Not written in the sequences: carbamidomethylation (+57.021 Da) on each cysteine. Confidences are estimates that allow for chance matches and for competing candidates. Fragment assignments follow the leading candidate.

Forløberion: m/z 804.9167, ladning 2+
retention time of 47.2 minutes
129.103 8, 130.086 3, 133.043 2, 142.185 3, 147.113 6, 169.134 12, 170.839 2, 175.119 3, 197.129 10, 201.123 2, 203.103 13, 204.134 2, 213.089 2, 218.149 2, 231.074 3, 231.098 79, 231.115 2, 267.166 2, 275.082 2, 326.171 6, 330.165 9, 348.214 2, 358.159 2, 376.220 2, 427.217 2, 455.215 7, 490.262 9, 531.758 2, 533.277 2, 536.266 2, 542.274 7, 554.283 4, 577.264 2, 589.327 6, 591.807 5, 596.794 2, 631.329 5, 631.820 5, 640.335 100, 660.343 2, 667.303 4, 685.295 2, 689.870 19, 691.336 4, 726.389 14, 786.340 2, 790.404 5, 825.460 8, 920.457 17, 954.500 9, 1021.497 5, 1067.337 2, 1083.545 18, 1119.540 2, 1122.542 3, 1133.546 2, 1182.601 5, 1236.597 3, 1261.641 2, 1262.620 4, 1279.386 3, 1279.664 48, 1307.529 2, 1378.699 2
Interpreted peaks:
- y12++, 640.335
- b2, 231.098
- y12, 1279.664
- y13++, 689.870
- y10, 1083.545
- y7, 726.389
- a2, 203.103
- internal VP-CO, 169.134
- internal VP, 197.129
- y5, 490.262
- y9, 954.500
- b3, 330.165
- y1-H2O, 129.103
- y8, 825.460
- internal PVEE, 455.215
- y10++, 542.274
- internal EVP, 326.171
- y1, 147.113
- y6, 589.327
- y12-H2O++, 631.329
- y11, 1182.601
- y12-NH3++, 631.820
- y11++, 591.807
- internal PVEEVH, 691.336
- internal PVEEV, 554.283
- y1-NH3, 130.086
- b4, 427.217
- y2, 218.149
- y12-H2O, 1261.641
- internal VEE, 358.159
- y4, 376.220
- y2-NH3, 201.123
- b2-H2O, 213.089
Sequence: TEVPVEEVHVNGTAK - very strong, 99%
Mods: none; Precursor error: +2.1 ppm; Share of listed intensity explained: 83%; Backbone bonds with an ion: 12 of 14; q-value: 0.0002; From protein: Caffeoyl-CoA O-methyltransferase (AXG93_3114s1110, A0A176W836); Observed mass: 1607.819 Da; Order not shown by the fragments: T1-E2, G12-T13

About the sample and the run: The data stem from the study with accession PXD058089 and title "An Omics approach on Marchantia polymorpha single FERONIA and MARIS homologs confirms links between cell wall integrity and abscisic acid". The sample was obtained from Marchantia polymorpha. Recorded for this sample: run type: fraction series; material: thallus with rhizoids; pooled conditions: Tak-1, Tak-2, Mpfer-1, Mpmri-1; extract: strong cation exchange fractionation; fraction: SCX fraction 5. Proteins were digested with trypsin. Mass spectrometer Q Exactive Plus, fragmentation HCD.